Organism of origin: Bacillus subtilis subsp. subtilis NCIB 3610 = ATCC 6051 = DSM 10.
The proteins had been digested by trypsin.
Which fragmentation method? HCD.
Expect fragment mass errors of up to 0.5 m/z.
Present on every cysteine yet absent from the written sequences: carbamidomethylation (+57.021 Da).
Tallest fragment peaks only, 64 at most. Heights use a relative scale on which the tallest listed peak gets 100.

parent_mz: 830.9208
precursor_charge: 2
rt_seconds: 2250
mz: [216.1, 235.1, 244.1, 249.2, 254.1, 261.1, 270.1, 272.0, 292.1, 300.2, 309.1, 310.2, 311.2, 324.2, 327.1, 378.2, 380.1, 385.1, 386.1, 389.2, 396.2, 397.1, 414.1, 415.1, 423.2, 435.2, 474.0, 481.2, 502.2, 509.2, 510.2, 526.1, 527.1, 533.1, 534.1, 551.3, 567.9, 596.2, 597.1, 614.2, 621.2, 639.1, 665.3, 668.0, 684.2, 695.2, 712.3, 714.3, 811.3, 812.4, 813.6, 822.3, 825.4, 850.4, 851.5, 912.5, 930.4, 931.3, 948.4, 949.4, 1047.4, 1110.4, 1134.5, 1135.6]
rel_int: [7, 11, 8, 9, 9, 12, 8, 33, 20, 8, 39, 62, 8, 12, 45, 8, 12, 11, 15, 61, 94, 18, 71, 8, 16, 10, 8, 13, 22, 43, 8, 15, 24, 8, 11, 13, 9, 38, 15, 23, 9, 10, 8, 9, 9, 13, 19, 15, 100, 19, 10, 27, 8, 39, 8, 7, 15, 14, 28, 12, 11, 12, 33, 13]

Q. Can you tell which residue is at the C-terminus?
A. Lysine (K)

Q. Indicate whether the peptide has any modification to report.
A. Yes, modified as follows: cyclisation to pyroglutamate on the N-terminus.

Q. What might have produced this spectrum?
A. [Gln->pyro-Glu]-QSQSLSVHPYQIYK (0.99)

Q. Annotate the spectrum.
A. 310.2 y_2, 423.2 y_3, 551.3 y_4, 714.3 y_5, 811.3 y_6, 948.4 y_7, 1047.4 y_8, 1134.5 y_9, 567.9 y_9 2+, 668.0 y_11 2+, 327.1 b_3, 414.1 b_4, 527.1 b_5, 614.2 b_6, 850.4 b_8, 1110.4 b_10, 292.1 y_2-H2O, 533.1 y_4-H2O, 309.1 b_3-H2O, 396.2 b_4-H2O, 509.2 b_5-H2O, 596.2 b_6-H2O, 695.2 b_7-H2O, 930.4 b_9-NH3, 386.1 a_4, 415.1 b_4 isotope, 812.4 y_6 isotope, 851.5 b_8 isotope, 949.4 y_7 isotope, 1135.6 y_9 isotope

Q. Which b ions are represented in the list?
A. b3, b4, b5, b6, b8 and b10.